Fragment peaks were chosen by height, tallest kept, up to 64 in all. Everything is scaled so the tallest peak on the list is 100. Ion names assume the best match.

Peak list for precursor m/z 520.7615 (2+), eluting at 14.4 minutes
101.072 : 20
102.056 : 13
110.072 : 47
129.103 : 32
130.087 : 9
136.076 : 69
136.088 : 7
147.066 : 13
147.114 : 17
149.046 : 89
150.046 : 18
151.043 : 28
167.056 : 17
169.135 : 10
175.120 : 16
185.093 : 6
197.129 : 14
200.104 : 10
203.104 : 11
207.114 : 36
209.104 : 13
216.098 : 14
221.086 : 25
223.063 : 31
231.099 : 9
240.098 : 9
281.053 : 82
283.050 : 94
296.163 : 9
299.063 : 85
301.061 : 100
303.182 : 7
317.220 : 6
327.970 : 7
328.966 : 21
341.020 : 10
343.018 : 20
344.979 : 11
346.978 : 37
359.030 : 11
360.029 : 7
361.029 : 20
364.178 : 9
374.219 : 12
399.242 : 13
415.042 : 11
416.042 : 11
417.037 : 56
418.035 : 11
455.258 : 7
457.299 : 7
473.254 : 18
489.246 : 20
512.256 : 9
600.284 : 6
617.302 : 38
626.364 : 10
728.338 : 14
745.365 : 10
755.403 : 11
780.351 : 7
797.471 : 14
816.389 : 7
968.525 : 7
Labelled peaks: 175.12 -> y1 +R; 303.18 -> y2 +Q; 374.22 -> y3 +A; 489.25 -> y4 +D; 617.30 -> y5 +Q; 745.37 -> y6 +Q; 296.16 -> b3 +[Gln->pyro-Glu]-QIA; 600.28 -> y5-17; 728.34 -> y6-17; 364.18 -> y6-18^2; 207.11 -> b2-18; 197.13 -> a2; 512.26 -> parent-17^2; 101.07 -> imm. Q
Candidate: [Gln->pyro-Glu]-QIAQQDAQR - strong, 90%
PTMs: cyclisation to pyroglutamate on the N-terminus | Theoretical neutral mass: 1039.5047 Da | Mass error: +3.6 ppm | Explained intensity: 16% | Bond coverage: 6 of 8 | From protein: Prohibitin-2 (PHB2, P50085) | Location: 218-226 | Organism: Saccharomyces cerevisiae | Observed mass: 1039.508 Da

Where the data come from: Sample origin: Saccharomyces cerevisiae. Conditions of this sample: material: mitochondria; genotype: fmp40 deletion; method: Orbitrap Exploris 480, DDA positive mode. Proteolysis was carried out with trypsin. Ions fragmented via HCD.